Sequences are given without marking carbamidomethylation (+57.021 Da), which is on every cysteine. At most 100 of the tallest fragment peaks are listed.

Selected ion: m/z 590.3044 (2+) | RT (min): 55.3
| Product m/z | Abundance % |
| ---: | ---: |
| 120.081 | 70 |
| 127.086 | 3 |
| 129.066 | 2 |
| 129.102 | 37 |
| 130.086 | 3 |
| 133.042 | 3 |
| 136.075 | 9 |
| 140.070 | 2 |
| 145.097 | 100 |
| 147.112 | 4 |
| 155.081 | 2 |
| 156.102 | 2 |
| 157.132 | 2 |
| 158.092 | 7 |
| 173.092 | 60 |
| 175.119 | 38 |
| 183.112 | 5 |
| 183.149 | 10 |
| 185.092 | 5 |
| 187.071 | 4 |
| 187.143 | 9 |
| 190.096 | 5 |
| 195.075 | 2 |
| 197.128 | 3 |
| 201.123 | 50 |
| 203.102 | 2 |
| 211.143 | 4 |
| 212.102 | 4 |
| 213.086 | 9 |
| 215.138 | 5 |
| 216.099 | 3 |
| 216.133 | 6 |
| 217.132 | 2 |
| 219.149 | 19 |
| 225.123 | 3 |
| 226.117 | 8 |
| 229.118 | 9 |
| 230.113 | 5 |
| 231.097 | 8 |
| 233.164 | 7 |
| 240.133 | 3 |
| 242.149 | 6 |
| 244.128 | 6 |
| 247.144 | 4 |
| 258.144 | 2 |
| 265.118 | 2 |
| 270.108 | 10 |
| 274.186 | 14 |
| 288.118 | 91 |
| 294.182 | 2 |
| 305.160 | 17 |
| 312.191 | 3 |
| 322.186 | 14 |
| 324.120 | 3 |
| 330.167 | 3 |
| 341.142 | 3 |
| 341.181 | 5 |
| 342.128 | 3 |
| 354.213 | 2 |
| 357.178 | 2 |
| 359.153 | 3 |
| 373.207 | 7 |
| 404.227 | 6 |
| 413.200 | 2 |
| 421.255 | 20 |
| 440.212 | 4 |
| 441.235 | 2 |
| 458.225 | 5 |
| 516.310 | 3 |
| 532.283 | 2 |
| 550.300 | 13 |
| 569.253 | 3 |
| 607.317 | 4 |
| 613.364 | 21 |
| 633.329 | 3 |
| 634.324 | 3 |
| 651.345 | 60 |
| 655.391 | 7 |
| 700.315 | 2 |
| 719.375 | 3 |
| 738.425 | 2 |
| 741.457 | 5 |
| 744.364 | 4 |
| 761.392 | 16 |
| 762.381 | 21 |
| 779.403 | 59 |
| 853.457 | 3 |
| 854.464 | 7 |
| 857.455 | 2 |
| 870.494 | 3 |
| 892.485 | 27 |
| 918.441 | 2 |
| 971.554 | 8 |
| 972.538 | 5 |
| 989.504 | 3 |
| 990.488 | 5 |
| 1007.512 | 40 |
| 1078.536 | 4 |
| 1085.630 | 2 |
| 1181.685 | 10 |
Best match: TADIQTEVFR (confidence 99%)
Modifications: none
Calculated mass: 1178.5932 Da
Matched intensity: 73%
Protein match: Formate dehydrogenase-O, major subunit (fdoG, B4F0S4)
Residues: 603-612
Protein's organism: Proteus mirabilis
Residues the ladder does not order: T1-A2
Peak labels: 120.08 [Imm-F] | 145.10 [a2] | 155.08 [b2-H2O] | 158.09 [y1-NH3] | 173.09 [b2] | 175.12 [y1] | 187.07 [int AD] | 201.12 [int DI-CO] | 203.10 [int TE-CO] | 212.10 [int QT-H2O] | 213.09 [int TE-H2O] | 219.15 [int VF-CO] | 229.12 [int DI] | 230.11 [int QT] | 231.10 [int TE] | 242.15 [int IQ] | 247.14 [int VF] | 270.11 [b3-H2O] | 288.12 [b3] | 305.16 [y2-NH3] | 322.19 [y2] | 330.17 [int TEV] | 341.14 [int QTE-H2O] | 357.18 [int DIQ] | 359.15 [int QTE] | 404.23 [y3-NH3] | 421.26 [y3] | 458.23 [int DIQT] | 532.28 [y4-H2O] | 550.30 [y4] | 633.33 [y5-H2O] | 634.32 [y5-NH3] | 651.35 [y5] | 761.39 [y6-H2O] | 762.38 [y6-NH3] | 779.40 [y6] | 892.49 [y7] | 989.50 [y8-H2O] | 990.49 [y8-NH3] | 1007.51 [y8]

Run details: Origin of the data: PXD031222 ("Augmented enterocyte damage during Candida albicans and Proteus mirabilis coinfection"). The study's record names Candida albicans and Proteus mirabilis HI4320. Digestion was done with trypsin. Run on Q Exactive HF.